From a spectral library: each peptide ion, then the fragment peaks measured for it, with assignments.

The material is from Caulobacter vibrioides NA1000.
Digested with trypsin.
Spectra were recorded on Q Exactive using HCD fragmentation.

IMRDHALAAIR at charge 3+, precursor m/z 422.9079
102.055 27
110.071 94 H immonium
111.117 35
116.071 15
120.081 100
129.102 70
130.086 35
136.021 22
136.076 42
143.118 21
147.113 27
157.134 23
158.092 18 y1-NH3
166.061 29
166.113 15
175.119 83 y1
187.107 22
220.108 15
235.119 35
237.135 34
274.187 41
286.162 17
286.664 17
313.164 63
326.159 16
327.163 62 b5²⁺
327.202 19 internal ALAA
348.684 25
359.240 19 y3
362.681 50 b6²⁺
392.725 15
403.230 32
430.277 76 y4
474.268 29
518.964 21
543.362 56 y5
571.323 23
577.314 21 y10²⁺
614.397 24 y6
653.319 20 b5
Confidence: almost certain, 99%

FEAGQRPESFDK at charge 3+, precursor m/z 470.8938
102.055 7 E immonium
110.071 7
112.051 5
115.087 4
120.081 100 F immonium
129.102 34 y1-H2O
130.086 18 y1-NH3
136.062 13
136.075 6
143.117 5
147.112 23 y1
152.056 5
175.119 12
186.090 8
199.107 5 internal PE-CO
227.101 7 internal PE
249.123 36 a2
251.628 11
258.144 6
262.139 9 y2
276.154 9
277.118 14 b2
341.697 5
356.145 5
361.182 5
387.186 4
411.221 4
496.241 5 y4
502.249 28
532.261 7 y9²⁺
536.234 8
567.779 41 y10²⁺
573.284 6
590.287 11
623.292 6 y11-H2O²⁺
632.299 10 y11²⁺
710.381 9
764.344 7
835.382 5
988.446 6
Confidence: almost certain, 99%

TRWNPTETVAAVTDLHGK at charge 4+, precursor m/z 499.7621
143.118 22
171.113 34
173.128 25
175.119 26
201.123 15
204.134 20 y2
209.139 63
237.134 52
258.155 14 b2
341.192 20 y3
355.689 14
356.193 21
435.268 18
436.921 13
441.255 24
454.278 13 y4
492.790 14
532.284 14
534.269 14 b9-H2O²⁺
540.321 16
558.276 95 b4
560.302 49
561.298 15
569.303 22 y5
569.784 19 b10-H2O²⁺
570.293 15
599.857 19
600.358 23
649.364 19
670.348 72 y6
673.390 33
692.391 24
692.895 29
711.384 43
762.449 100
769.411 28 y7
824.470 19
840.454 30 y8
861.518 34
911.493 22 y9
Confidence: almost certain, 99%

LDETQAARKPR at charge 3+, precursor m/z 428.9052
91.058 3
97.029 4
98.985 24
102.055 3 E immonium
110.072 4
111.117 27
112.051 28
112.087 3 R-NH3 immonium
129.102 7
136.062 7
152.057 3
157.134 4
167.056 6
175.119 9 y1
183.113 13
201.124 19 a2
208.953 20
217.081 3 internal DE-CO
222.019 4
229.118 15 b2
245.077 3 internal DE
246.156 3
272.173 3 y2
274.187 6
318.923 6
349.726 4 y6²⁺
359.029 33
409.855 3
411.849 28
413.755 5 y7²⁺
414.249 5
455.767 3 y8-NH3²⁺
464.278 26 y8²⁺
519.794 11 y9-H2O²⁺
520.292 12 y9-NH3²⁺
528.800 73 y9²⁺
577.308 8 y10-H2O²⁺
577.805 13 y10-NH3²⁺
584.318 4
586.313 100 y10²⁺
Confidence: almost certain, 99%